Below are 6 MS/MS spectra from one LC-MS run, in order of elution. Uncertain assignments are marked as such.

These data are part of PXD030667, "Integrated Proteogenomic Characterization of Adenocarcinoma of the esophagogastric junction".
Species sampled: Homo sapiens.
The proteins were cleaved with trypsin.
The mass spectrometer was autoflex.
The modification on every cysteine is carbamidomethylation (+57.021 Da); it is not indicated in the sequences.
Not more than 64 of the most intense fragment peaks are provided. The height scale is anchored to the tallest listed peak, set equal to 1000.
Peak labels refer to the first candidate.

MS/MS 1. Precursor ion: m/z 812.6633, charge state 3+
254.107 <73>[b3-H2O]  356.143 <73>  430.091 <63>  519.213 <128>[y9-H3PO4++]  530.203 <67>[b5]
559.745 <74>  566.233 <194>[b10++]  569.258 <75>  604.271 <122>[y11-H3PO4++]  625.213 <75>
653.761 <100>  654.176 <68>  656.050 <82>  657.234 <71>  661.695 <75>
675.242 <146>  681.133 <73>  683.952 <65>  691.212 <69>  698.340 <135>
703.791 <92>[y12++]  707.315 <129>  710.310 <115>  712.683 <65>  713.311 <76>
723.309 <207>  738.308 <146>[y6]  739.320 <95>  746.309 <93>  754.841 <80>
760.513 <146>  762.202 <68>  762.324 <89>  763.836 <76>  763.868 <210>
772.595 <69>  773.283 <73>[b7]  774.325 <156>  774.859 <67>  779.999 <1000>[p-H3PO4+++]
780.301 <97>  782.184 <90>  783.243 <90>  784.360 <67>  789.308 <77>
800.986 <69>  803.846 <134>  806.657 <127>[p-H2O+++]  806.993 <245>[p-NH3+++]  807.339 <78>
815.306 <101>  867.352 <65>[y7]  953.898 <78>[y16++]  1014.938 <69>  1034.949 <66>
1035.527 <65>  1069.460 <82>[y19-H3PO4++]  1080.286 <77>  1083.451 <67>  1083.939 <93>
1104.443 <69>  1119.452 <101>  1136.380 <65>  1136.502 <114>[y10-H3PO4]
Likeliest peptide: AEAEENEKETAVS(+79.97)TEDDSHHK, probability 0.65; AEAEENEKETAVST(+79.97)EDDSHHK, probability 0.25
The site of the modification is ambiguous.

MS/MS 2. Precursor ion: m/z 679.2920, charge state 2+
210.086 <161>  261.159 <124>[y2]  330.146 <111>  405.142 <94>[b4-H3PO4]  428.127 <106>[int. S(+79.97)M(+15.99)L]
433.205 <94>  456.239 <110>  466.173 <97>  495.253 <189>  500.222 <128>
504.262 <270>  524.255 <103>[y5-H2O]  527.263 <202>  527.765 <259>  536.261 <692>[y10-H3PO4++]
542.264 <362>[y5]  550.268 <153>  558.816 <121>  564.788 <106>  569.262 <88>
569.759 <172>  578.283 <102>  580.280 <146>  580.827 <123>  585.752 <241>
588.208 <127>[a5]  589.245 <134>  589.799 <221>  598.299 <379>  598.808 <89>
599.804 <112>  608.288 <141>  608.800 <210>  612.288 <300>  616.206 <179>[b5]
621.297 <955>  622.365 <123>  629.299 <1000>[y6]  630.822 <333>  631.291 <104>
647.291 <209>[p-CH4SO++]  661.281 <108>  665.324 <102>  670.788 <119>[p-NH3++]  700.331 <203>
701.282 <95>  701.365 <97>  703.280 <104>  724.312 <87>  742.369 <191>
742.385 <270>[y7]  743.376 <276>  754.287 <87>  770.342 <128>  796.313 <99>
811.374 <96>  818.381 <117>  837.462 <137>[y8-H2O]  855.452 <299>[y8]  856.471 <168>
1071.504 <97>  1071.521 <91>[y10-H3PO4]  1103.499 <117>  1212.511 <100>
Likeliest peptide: STS(+79.97)M(+15.99)LISSGHNK, probability 0.95

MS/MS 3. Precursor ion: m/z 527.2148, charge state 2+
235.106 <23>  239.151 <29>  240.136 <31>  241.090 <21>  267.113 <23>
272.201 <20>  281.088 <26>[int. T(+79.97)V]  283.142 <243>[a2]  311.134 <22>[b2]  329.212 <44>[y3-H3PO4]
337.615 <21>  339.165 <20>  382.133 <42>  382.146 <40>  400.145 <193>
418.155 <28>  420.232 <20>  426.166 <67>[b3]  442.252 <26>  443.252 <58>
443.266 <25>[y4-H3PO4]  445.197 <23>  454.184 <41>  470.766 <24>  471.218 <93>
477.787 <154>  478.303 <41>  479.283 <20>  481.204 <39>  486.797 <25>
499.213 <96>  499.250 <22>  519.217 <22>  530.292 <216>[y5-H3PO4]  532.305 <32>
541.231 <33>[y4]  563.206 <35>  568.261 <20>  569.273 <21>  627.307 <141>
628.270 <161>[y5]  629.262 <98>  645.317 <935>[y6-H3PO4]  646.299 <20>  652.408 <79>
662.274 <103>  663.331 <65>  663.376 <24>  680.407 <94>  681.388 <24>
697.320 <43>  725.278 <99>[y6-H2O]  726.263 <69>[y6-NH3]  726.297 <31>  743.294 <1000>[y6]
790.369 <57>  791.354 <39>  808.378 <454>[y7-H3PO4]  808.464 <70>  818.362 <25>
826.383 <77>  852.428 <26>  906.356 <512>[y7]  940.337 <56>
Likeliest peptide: FYDSNT(+79.97)VK, probability 0.95

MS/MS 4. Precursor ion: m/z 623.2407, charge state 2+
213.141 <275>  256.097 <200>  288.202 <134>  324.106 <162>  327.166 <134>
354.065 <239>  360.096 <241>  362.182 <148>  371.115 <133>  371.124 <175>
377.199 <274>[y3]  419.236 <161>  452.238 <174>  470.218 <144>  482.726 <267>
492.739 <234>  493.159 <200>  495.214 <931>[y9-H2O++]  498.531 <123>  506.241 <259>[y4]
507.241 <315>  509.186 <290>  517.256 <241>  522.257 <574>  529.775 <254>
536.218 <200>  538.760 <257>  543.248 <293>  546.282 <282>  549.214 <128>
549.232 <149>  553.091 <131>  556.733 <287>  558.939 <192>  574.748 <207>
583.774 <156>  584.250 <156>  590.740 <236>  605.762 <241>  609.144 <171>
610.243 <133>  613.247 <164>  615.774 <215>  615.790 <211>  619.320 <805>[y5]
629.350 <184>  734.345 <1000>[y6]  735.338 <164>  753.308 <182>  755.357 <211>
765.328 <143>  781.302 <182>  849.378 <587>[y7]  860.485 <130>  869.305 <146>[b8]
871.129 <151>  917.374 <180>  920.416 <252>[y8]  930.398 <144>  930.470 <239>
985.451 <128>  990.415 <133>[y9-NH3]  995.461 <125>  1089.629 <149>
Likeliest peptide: AS(+79.97)SADDIEAMR, probability 0.60; ASS(+79.97)ADDIEAMR, probability 0.40
The site of the modification is ambiguous.

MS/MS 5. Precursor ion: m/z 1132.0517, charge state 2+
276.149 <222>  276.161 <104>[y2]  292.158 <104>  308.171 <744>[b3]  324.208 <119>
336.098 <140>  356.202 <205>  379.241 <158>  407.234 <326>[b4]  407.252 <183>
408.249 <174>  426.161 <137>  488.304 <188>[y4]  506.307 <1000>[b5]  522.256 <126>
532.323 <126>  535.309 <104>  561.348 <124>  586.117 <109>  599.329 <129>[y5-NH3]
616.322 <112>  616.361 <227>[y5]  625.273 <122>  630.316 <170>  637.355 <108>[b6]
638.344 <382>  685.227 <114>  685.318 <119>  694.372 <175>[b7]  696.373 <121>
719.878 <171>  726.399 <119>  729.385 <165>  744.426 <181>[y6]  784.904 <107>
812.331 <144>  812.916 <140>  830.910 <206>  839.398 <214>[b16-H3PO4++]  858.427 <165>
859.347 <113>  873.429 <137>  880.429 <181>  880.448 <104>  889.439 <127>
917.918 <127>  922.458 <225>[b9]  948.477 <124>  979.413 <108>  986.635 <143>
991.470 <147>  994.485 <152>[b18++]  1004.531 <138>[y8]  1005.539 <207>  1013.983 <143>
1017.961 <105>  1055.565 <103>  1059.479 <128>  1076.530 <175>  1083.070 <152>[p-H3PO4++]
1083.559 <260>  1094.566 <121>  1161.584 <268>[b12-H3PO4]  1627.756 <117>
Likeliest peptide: LGHVVMGNNAVS(+79.97)PYQQVIEK, probability 0.99

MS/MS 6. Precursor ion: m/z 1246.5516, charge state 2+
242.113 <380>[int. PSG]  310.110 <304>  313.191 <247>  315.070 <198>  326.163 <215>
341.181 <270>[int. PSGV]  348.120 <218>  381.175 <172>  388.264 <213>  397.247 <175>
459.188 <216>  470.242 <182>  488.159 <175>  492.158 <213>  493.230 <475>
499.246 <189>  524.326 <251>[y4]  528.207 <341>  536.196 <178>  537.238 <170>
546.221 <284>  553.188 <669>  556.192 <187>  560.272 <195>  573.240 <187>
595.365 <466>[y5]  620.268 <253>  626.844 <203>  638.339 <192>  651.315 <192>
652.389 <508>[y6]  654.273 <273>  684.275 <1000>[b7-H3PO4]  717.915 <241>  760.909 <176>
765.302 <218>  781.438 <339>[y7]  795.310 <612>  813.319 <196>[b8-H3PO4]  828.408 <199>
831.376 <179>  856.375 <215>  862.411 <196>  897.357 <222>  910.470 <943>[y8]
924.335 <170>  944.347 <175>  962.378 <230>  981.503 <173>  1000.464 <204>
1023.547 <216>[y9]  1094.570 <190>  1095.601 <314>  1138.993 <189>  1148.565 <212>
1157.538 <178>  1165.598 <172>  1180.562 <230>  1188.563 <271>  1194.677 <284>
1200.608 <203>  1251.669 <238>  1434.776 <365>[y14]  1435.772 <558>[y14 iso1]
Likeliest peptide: (-17.03)-QESS(+79.97)SSLEM(+15.99)PSGVALEEGAHVLR, probability 0.30; (-17.03)-QES(+79.97)SSSLEM(+15.99)PSGVALEEGAHVLR, probability 0.25; (-17.03)-QESSS(+79.97)SLEM(+15.99)PSGVALEEGAHVLR, probability 0.20; (-17.03)-QESSSS(+79.97)LEM(+15.99)PSGVALEEGAHVLR, probability 0.15
The site of the modification is ambiguous.